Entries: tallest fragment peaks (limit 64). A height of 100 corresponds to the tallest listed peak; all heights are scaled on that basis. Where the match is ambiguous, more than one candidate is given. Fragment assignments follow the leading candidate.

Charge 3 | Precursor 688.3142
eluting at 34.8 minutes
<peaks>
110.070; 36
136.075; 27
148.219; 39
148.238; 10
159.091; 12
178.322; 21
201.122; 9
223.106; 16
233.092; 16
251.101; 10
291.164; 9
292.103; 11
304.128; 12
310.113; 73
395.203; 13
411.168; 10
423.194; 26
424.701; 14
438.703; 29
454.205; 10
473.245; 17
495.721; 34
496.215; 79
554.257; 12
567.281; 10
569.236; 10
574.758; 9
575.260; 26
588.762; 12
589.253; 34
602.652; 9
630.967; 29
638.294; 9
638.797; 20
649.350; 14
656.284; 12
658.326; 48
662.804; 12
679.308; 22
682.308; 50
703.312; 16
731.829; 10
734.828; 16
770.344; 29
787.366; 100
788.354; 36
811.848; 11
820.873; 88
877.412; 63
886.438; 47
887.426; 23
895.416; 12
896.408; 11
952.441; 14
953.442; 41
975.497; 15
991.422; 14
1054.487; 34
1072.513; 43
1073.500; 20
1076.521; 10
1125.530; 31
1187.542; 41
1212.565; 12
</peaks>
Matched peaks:
ion	m/z
y5	473.245
y7 +GQ	658.326
y8 +E	787.366
y9 +V	886.438
y10 +W	1072.513
y11 +N[Deamidated]	1187.542
y12^2 +H	662.804
y14^2 +SG	734.828
y15^2 +A	770.344
y16^2 +T	820.873
y17^2 +L	877.412
y18^3 +H	630.967
b3 +DGH	310.113
b4 +L	423.194
b7 +TAS	682.308
b9^2 +GH	438.703
b10 +N[Deamidated]	991.422
b10^2	496.215
b11^2 +W	589.253
b12^2 +V	638.797
b13^2 +E	703.312
b14^2 +G	731.829
b3-H2O	292.103
a4	395.203
immonium H	110.070
immonium W	159.091
Candidate sequences: {"DGHLTASGHN[Deamidated]WVEGQGSGPR": "99%"}
Modifications: deamidation on N10; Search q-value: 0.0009; Order not fixed by the main ion series: D1-G2, G16-R20

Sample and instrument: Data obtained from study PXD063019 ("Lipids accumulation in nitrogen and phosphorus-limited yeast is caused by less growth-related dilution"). Organisms in this study: Yarrowia lipolytica and Rhodotorula toruloides. Conditions of this sample: strain: IFO0880; material: cells; method: label-free data-dependent acquisition, Orbitrap Fusion Lumos. Digested with trypsin. These are HCD spectra.